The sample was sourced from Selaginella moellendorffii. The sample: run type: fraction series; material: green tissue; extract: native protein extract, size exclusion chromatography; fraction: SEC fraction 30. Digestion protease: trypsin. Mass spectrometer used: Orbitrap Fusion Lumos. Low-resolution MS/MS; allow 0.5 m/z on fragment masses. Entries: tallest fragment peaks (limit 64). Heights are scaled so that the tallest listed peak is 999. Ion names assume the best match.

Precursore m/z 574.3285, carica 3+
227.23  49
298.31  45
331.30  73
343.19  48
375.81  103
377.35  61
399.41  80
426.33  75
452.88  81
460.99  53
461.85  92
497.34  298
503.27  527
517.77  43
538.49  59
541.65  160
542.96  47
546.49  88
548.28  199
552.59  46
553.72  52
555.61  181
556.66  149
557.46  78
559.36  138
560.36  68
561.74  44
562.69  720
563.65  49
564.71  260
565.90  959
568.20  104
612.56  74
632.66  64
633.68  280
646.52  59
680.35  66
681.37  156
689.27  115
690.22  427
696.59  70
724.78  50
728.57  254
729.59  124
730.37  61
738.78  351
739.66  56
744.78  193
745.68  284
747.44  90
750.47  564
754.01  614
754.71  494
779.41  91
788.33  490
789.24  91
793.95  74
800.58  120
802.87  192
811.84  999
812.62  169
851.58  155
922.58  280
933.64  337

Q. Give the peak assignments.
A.
559.36: y5
696.59: y6 +H
377.35: y7^2 +G
555.61: y11^2
633.68: y12^2 +R
690.22: y13^2 +L
754.01: y14^2 +Q
503.27: y14^3
811.84: y15^2 +D
541.65: y15^3
343.19: b3 +VDQ
689.27: b13^2
738.78: b14^2 +V
788.33: b15^2 +V
546.49: y11-18^2
560.36: y5 isotope

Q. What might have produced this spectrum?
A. VDQLRPGTTGHTLVVK
Estimated probability: 99%

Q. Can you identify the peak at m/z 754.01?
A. m/z 754.01 is labelled y14^2, which refers to the last 14 residues (QLRPGTTGHTLVVK), charge 2+.

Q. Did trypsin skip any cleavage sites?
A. It has none.

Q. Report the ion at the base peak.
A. The ion y15^2 gives the peak at m/z 811.84; it corresponds to the last 15 residues (DQLRPGTTGHTLVVK), charge 2+.